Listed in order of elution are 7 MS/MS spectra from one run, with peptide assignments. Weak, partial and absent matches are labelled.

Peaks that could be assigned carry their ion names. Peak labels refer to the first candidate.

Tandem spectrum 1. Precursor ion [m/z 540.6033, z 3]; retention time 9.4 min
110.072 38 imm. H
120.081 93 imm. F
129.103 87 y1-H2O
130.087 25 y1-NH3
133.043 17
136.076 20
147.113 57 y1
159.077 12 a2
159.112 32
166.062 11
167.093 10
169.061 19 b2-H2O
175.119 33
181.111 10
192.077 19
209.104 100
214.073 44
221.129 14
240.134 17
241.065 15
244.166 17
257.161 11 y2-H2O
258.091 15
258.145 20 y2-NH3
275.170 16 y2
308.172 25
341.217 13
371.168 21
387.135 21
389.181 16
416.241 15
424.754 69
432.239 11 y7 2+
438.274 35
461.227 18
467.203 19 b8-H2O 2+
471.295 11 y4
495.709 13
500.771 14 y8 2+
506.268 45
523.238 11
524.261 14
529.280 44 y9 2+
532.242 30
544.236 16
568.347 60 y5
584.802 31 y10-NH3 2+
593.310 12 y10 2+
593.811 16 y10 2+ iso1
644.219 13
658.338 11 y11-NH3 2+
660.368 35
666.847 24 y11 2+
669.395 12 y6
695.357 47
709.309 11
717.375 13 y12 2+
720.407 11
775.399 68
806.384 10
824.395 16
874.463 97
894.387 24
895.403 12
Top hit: EGTFQGHH(cam)TPPVQK
Est. probability: 0.55
Not ruled out: EGTFQGH(cam)HTPPVQK (0.20); none of these (0.25)
The fragments leave the site open.

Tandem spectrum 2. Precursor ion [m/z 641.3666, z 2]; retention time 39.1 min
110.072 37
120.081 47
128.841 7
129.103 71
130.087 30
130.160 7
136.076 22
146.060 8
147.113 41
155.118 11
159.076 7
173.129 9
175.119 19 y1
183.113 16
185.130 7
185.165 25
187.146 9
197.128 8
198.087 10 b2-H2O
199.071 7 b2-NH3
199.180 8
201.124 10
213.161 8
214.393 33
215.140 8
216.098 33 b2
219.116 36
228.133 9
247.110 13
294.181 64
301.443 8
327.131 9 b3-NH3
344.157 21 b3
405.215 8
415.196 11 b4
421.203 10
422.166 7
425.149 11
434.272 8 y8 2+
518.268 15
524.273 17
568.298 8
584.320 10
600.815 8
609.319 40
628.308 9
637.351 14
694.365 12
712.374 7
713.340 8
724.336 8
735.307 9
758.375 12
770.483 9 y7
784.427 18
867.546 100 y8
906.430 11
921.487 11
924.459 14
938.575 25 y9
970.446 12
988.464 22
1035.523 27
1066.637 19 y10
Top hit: SQQAPQIAAVIR
Est. probability: 0.80
Not ruled out: none of these (0.20)

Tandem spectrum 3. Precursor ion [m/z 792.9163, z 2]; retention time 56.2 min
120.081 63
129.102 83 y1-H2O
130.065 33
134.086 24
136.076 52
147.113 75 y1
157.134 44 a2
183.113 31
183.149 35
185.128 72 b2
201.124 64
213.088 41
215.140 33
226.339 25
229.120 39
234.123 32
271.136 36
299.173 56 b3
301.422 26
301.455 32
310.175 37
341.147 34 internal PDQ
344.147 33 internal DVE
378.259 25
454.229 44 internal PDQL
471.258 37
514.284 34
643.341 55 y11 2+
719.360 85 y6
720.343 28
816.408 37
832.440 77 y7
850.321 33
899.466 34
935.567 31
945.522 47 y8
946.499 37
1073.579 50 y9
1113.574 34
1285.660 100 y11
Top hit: IANPDQLITQDVEK via the M+1 peak
Est. probability: 0.99
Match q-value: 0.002 | Taxon: Danio rerio

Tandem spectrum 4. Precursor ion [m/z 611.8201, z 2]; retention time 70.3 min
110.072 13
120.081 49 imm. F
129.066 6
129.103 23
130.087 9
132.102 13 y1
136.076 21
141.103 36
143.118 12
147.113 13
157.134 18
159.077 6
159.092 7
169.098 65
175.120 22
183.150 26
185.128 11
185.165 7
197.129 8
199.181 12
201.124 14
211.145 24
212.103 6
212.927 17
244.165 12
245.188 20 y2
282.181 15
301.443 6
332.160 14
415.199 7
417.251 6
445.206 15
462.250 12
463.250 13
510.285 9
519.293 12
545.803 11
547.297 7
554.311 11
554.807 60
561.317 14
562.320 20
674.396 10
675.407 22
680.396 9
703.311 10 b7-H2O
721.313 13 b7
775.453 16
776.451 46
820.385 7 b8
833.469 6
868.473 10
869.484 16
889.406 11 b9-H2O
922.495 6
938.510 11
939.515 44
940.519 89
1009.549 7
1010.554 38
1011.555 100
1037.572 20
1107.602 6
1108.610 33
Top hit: FTQAGSEVSALL
Est. probability: 0.75
Not ruled out: none of these (0.25)

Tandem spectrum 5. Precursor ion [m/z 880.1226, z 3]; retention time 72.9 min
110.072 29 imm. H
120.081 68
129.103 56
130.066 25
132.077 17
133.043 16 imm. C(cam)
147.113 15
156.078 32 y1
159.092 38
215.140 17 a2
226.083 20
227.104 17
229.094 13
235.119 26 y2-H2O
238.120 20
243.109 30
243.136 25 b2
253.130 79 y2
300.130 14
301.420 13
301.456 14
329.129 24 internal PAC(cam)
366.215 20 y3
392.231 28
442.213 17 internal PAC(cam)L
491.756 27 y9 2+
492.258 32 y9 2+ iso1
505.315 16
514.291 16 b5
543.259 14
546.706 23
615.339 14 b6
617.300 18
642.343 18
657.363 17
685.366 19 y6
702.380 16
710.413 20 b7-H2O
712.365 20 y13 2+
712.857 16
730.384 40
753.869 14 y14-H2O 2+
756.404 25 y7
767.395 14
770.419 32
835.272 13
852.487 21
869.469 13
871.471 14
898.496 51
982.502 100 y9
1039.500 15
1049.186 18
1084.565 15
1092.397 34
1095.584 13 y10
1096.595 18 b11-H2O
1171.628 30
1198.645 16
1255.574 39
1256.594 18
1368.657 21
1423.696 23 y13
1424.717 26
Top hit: LETAVTIGDTITPAC(cam)LPEAGYVLPH
Est. probability: 0.90
Precursor mass error: +3.8 ppm | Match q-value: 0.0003 | Taxon: Danio rerio

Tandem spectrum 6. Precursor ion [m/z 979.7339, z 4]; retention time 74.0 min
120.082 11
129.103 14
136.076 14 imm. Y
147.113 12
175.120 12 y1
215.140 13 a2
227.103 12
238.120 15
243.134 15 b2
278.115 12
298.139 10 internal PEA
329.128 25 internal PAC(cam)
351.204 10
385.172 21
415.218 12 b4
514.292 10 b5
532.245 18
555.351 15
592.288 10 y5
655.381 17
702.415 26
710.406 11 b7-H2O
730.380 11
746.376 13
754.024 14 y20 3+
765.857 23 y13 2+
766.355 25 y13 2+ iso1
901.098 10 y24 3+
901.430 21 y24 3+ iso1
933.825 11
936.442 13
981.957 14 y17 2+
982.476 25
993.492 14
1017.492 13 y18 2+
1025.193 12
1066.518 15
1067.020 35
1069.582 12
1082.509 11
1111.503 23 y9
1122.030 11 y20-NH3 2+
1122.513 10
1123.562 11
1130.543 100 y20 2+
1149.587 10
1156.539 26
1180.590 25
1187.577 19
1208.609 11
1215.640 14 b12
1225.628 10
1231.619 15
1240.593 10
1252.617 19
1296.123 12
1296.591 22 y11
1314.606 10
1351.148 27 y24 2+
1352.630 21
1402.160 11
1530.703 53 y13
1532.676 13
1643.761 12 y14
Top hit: LETAVTIGDTITPAC(cam)LPEAGYVLPHNAPC(cam)YVTGW(ox)GR
Est. probability: 0.40
Not ruled out: none of these (0.60)

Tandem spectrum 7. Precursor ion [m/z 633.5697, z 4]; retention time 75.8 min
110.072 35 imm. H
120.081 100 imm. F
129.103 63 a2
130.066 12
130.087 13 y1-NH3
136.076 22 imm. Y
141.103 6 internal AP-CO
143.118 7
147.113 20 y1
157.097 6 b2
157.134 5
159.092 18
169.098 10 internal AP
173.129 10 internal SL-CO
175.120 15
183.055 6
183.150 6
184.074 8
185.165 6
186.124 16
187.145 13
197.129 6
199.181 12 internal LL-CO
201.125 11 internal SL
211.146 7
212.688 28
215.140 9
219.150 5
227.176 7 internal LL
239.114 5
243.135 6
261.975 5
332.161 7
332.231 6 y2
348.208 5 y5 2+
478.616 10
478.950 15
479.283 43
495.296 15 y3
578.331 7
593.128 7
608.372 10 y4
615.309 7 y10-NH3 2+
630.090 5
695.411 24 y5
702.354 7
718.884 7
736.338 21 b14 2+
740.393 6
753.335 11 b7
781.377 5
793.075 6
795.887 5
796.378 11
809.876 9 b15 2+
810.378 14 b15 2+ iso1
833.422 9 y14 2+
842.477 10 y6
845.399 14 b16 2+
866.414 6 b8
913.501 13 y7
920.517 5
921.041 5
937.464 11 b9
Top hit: GVDAC(cam)HLLAPHNADFAFSLYK(cam)K
Est. probability: 0.90
Precursor mass error: +2.8 ppm | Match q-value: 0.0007

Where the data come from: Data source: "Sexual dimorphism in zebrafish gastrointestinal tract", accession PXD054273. The sample was obtained from Danio rerio. Experimental condition: material: gastrointestinal tract. Protease: trypsin. Spectra were acquired by HCD fragmentation; the instrument was Q Exactive HF.